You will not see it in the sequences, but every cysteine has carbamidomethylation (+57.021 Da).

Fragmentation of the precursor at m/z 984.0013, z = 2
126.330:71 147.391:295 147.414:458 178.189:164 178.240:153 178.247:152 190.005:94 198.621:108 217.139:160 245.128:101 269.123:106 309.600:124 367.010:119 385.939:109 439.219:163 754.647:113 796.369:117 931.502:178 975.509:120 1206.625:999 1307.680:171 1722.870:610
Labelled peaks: 217.139 a2; 245.128 b2; 269.123 int(GPN); 439.219 y3; 796.369 y6; 1206.625 y10; 1307.680 y11; 1722.870 y15
Likeliest peptide: IMGPNFTPGKKEDLYEK
Reliability: 90%
Competing matches: none found
Chemical formula: C89H139N21O27S; Calculated monoisotopic mass: 1965.9870 Da; Precursor mass error: +0.5 ppm; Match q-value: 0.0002; Neutral mass: 1965.988 Da; Order not shown by the fragments: I1-M2, G3-F6, P8-K11, E12-L14, Y15-K17

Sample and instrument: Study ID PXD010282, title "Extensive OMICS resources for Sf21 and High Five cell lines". Species in the dataset: Spodoptera frugiperda and Trichoplusia ni. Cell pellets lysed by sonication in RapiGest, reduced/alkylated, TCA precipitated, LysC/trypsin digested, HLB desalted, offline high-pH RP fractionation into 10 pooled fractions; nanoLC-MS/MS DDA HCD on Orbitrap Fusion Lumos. The sample: strain: High Five; material: cells; extract: tryptic peptides, high pH reversed-phase prefractionated; method: MaxQuant Andromeda peak list, HCD FTMS. Proteolysis: trypsin. The peak lists were processed by MaxQuant, which moves fragments of known charge to their 1+ m/z.